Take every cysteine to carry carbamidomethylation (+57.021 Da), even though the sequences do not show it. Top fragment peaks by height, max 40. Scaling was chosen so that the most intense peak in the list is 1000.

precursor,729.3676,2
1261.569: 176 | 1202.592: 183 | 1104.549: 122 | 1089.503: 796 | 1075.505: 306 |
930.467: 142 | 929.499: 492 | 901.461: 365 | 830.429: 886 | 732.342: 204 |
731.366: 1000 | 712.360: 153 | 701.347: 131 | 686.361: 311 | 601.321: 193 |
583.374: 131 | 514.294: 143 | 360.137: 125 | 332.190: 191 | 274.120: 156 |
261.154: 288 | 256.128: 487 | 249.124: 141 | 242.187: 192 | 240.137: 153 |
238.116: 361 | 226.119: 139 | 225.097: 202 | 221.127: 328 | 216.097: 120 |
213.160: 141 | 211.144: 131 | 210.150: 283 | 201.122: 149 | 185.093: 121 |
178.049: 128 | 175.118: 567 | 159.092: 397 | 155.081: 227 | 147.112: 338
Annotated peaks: b(2) 155.081 | y(1) 175.118 | b(3)-H2O 238.116 | b(3) 256.128 | y(4) 514.294 | y(7) 830.429 | y(8) 929.499 | y(9) 1089.503 | y(10) 1202.592
Hits:
1) GPTLCVVGCPLER, very strong, 99%
Modified residues: only the fixed ones | Theoretical neutral mass: 1456.7167 Da | Precursor mass error: +2.7 ppm | Protein: Kielin/chordin-like protein (KCP, Q6ZWJ8) | Location: 1475-1487 | Protein's organism: Homo sapiens | Neutral mass: 1456.721 Da | Order not fixed by the main ion series: G1-P2, V7-C9, P10-E12

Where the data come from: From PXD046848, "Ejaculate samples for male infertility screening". Sample from Homo sapiens. The study compares the proteome of whole ejaculate with the proteomes of seminal plasma and spermatozoa separated from the same ejaculate. The aim is to judge whether ejaculate can serve as a simple specimen for protein markers of male fertility. Semen came from three healthy normozoospermic fertile donors; each fraction was measured by label-free shotgun proteomics with technical replicate injections. Conditions of this sample: material: seminal plasma; clinical group: healthy normozoospermic fertile. The protein sample was treated with trypsin for digestion. Instrument for these spectra: Q Exactive HF.